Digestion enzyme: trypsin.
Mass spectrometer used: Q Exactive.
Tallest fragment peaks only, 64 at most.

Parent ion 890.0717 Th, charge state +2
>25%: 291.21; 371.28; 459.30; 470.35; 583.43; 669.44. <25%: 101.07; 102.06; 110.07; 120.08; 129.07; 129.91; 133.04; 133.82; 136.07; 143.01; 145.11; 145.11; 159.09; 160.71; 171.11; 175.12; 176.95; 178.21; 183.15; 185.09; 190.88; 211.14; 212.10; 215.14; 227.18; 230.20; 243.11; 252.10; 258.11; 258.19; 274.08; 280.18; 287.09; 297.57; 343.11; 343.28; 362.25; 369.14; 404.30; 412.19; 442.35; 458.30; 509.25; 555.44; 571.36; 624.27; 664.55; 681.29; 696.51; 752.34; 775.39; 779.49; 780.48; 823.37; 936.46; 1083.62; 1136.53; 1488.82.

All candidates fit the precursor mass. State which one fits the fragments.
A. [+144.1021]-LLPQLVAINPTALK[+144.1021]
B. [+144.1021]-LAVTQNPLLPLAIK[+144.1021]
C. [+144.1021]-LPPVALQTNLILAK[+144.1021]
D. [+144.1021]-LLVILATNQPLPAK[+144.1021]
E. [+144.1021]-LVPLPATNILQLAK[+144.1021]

Selected: D, [+144.1021]-LLVILATNQPLPAK[+144.1021].

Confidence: high
Assigned peaks:
* 101.07 = immonium Q
* 145.11 = intact tag
* 183.15 = internal PL-CO
* 211.14 = internal PL
* 227.18 = internal IL
* 230.20 = a(1)
* 243.11 = internal NQ
* 258.19 = b(1)
* 291.21 = y(1)
* 343.28 = a(2)
* 362.25 = y(2)
* 371.28 = b(2)
* 442.35 = a(3)
* 459.30 = y(3)
* 470.35 = b(3)
* 555.44 = a(4)
* 583.43 = b(4)
* 669.44 = y(5)
* 696.51 = b(5)
* 780.48 = y(6)-NH3